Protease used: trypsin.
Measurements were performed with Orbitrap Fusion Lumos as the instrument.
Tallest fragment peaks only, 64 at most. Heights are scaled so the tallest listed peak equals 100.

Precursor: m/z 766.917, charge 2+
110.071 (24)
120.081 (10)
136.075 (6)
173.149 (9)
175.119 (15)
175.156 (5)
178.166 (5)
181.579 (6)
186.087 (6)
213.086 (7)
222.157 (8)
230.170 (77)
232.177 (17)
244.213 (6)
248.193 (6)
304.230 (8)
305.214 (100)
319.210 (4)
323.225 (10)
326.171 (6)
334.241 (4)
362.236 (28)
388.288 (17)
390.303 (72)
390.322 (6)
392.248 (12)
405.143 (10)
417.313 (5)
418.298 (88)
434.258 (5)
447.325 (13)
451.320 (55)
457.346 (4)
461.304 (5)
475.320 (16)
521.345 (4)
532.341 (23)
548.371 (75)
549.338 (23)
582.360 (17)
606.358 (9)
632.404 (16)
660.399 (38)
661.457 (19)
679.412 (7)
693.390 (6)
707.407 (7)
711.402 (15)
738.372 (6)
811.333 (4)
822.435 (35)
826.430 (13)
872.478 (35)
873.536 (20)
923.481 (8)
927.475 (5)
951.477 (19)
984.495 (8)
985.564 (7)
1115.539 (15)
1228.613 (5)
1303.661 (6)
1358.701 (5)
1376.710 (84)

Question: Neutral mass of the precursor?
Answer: Mass (neutral) 1531.819 Da, computed as (m/z − 1.00728) × 2.

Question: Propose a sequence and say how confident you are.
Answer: [+304.2071]-IMGTDEMK[+304.2071] (confidence 0.99)

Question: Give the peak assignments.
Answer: {"305.214": "intact tag", "390.303": "a1", "405.143": "internal MGTD", "418.298": "b1", "451.320": "y1", "521.345": "a2", "549.338": "b2", "582.360": "y2", "606.358": "b3", "679.412": "a4", "693.390": "y3-H2O", "707.407": "b4", "711.402": "y3", "822.435": "b5", "826.430": "y4", "923.481": "a6", "927.475": "y5", "951.477": "b6", "984.495": "y6", "1115.539": "y7"}

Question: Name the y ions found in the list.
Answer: y1, y2, y3, y4, y5, y6 and y7.